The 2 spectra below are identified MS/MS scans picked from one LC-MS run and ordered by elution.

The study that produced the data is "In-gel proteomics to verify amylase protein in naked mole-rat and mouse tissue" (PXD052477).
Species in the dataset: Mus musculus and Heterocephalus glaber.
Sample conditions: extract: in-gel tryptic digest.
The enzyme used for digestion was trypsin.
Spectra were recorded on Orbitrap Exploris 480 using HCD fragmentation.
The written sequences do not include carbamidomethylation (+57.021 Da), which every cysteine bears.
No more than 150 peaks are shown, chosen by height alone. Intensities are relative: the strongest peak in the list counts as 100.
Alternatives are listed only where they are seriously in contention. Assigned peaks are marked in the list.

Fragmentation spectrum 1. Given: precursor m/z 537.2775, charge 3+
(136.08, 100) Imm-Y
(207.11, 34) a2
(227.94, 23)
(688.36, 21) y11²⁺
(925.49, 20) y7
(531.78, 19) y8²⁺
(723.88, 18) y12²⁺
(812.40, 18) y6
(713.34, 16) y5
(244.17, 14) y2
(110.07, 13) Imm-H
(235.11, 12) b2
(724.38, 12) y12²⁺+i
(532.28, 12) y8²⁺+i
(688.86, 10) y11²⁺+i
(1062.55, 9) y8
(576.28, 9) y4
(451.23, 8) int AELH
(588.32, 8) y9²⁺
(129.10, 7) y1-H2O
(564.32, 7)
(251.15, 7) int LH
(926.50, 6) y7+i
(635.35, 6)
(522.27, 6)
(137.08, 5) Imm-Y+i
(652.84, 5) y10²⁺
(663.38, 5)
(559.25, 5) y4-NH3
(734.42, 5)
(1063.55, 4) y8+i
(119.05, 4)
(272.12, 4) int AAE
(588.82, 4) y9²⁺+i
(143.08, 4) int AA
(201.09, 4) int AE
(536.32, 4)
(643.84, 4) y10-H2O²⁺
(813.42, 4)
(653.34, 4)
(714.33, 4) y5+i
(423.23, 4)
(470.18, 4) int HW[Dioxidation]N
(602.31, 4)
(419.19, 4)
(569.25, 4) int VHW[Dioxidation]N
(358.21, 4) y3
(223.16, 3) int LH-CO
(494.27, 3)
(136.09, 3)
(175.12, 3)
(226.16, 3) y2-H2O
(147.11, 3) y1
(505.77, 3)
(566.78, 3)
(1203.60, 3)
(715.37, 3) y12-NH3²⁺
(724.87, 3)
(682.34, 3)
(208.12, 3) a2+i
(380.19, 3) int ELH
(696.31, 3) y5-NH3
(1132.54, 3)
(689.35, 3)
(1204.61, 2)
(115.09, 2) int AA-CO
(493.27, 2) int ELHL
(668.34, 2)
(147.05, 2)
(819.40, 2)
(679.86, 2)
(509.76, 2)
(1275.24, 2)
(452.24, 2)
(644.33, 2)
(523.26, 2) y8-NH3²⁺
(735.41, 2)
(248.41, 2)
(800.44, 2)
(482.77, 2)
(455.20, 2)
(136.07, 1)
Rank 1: YAAELHLVHW[Dioxidation]NPK 0.90
PTMs: dioxidation on W10
Measured neutral mass: 1608.811 Da

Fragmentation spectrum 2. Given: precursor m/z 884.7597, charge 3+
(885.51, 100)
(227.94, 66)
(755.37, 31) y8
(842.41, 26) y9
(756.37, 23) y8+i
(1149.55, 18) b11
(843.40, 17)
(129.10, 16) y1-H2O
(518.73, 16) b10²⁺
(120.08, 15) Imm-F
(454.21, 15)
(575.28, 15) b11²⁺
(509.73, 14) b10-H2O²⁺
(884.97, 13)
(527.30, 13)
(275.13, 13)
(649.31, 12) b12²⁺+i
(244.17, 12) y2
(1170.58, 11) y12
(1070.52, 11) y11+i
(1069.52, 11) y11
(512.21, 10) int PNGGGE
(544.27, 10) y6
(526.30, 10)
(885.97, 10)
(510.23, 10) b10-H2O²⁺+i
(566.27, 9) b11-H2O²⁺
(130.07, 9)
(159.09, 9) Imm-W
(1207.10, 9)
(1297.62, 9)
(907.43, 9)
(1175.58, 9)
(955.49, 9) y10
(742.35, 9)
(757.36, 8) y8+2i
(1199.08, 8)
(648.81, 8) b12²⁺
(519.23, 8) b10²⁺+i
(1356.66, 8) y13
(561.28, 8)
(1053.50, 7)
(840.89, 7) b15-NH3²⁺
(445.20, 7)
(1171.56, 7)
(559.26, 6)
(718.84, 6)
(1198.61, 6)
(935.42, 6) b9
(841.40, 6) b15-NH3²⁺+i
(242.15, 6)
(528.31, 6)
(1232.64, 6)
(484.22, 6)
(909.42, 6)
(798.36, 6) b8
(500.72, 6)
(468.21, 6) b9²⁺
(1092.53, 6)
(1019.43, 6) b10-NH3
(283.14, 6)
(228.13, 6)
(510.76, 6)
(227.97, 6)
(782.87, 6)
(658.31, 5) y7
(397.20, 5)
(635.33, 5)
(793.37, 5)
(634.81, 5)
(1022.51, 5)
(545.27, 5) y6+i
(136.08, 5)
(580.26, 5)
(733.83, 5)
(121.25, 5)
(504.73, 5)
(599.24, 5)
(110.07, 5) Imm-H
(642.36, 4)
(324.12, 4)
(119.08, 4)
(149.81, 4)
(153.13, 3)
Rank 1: FN[Deamidated]GGGHINHTIFWTNLSPNGGGEPK 0.90; FNGGGHIN[Deamidated]HTIFWTNLSPNGGGEPK 0.05
PTMs: deamidation on N2
Measured neutral mass: 2651.257 Da